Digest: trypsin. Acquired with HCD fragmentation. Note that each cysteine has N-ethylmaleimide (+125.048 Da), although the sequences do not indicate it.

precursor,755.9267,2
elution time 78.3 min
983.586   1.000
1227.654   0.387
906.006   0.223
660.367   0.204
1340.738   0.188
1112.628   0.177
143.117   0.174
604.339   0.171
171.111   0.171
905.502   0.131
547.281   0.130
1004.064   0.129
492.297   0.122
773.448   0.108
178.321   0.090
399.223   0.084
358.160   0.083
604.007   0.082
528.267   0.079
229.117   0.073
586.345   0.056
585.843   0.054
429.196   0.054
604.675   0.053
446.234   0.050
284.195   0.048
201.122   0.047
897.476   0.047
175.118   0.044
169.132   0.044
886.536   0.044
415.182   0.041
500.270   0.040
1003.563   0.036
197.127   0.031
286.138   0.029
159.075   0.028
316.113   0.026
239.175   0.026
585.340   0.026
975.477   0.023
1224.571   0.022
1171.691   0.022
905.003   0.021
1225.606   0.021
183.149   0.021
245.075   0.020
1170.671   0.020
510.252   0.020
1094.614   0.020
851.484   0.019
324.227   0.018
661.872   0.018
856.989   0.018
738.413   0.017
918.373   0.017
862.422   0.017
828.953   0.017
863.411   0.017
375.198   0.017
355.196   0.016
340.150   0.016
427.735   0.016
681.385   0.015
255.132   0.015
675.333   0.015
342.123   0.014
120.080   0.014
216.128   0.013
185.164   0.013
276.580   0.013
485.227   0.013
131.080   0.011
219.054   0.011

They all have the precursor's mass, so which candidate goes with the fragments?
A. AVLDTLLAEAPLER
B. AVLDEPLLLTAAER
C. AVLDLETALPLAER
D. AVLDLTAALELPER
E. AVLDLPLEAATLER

B fits best. The counts of b and y ions that match are 10 for A, 17 for B, 10 for C, 8 for D and 11 for E.

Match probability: 99%
Peak assignments: 143.117 a_2; 171.111 b_2; 175.118 y_1; 201.122 internal LD-28; 229.117 internal LD; 245.075 internal DE; 284.195 b_3; 324.227 internal PLL; 340.150 internal LDE-18; 358.160 internal LDE; 375.198 y_3; 399.223 b_4; 446.234 y_4; 492.297 y_9^2; 500.270 a_5; 510.252 b_5-18; 528.267 b_5; 547.281 y_5; 660.367 y_6; 661.872 y_12-18^2; 773.448 y_7; 851.484 b_8; 886.536 y_8; 983.586 y_9; 1094.614 y_10-18; 1112.628 y_10; 1227.654 y_11; 1340.738 y_12